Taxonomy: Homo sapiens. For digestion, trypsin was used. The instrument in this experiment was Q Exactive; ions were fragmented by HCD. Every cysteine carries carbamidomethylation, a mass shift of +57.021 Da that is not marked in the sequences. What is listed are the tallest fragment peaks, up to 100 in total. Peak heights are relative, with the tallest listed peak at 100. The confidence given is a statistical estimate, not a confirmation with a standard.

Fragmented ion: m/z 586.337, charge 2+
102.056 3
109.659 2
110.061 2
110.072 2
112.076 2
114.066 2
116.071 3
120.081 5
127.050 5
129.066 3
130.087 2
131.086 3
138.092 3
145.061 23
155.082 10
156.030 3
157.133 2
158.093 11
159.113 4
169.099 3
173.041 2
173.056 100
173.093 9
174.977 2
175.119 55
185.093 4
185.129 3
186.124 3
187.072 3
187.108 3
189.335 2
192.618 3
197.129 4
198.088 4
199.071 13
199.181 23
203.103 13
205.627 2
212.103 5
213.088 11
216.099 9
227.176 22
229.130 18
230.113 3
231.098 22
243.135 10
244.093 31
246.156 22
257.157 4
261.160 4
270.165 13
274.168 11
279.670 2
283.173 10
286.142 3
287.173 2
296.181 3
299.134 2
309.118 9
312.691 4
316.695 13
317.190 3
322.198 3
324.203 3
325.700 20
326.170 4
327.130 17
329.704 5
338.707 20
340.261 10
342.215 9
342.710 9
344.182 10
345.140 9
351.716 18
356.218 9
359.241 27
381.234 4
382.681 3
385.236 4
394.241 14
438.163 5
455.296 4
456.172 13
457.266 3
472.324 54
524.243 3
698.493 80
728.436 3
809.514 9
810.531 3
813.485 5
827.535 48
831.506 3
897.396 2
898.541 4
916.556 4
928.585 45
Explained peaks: 102.056 [immonium E], 129.066 [GA internal], 145.061 [a2], 155.082 [AT-H2O internal], 157.133 [LA-CO internal], 158.093 [y1-NH3], 173.056 [b2], 173.093 [AT internal], 175.119 [y1], 185.129 [LA internal], 199.181 [LL-CO internal], 203.103 [TE-CO internal], 212.103 [GAT-H2O internal], 213.088 [TE-H2O internal], 216.099 [a3], 227.176 [LL internal], 229.130 [y2-NH3], 230.113 [GAT internal], 231.098 [TE internal], 243.135 [EL internal], 244.093 [b3], 246.156 [y2], 326.170 [TEL-H2O internal], 327.130 [b4-H2O], 340.261 [LLL internal], 342.215 [y3-NH3], 344.182 [TEL internal], 345.140 [b4], 356.218 [ELL internal], 359.241 [y3], 455.296 [y4-NH3], 456.172 [b5-H2O], 457.266 [TELL internal], 472.324 [y4], 698.493 [y6], 827.535 [y7], 928.585 [y8]
Match: DGATELLLLAR [very high]
PTMs: none
Formula: C51H90N14O17
Explained intensity: 71%
Bonds covered: 8 of 10
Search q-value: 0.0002
Species: Homo sapiens
Measured neutral mass: 1170.659 Da
Residues whose order the peaks leave open: D1-G2